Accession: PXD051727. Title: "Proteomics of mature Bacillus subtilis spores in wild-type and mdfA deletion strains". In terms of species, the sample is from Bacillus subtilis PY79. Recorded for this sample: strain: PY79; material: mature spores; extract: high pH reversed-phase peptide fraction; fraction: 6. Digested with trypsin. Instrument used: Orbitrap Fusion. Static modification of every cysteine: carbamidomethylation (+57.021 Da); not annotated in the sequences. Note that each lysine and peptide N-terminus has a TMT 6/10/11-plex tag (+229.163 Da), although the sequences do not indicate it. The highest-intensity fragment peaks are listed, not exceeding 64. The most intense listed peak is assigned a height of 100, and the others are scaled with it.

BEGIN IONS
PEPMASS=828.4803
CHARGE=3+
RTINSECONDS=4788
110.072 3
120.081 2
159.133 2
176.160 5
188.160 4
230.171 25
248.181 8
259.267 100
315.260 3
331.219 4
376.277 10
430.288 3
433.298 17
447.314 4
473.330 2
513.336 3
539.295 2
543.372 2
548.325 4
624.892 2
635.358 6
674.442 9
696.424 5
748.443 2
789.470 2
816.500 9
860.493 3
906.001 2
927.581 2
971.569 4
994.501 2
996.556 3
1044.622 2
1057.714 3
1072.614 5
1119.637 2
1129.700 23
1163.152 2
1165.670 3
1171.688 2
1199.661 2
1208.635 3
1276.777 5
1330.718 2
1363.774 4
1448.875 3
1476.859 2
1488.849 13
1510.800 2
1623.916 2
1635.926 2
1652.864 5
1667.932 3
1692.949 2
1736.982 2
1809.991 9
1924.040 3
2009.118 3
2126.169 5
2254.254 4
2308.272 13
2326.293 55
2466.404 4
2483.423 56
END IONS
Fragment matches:
376.277 y1 +K
433.298 y2 +G
331.219 b1 +T
430.288 b2 +V
543.372 b3 +L
1129.700 b6 +NKD
1276.777 b7 +F
1488.849 b9 +PD
1635.926 b10 +F
1736.982 b11 +T
1809.991 y12-17
1924.040 y13-17
2483.423 p
120.081 imm. F
230.171 intact tag
Plausible peptides:
1. TVLNKDFPDFTISNGK (90%)
PTMs: only the fixed ones
Chemical formula: C105[13C]12H186N23[15N]3O32
Monoisotopic mass: 2482.4040 Da
Precursor mass error: +6.1 ppm
Protein match: Uncharacterized protein YqgB (yqgB, P54485)
Residues: 60-75
Stretches of unproven order: N4-D6, P8-D9, I12-N14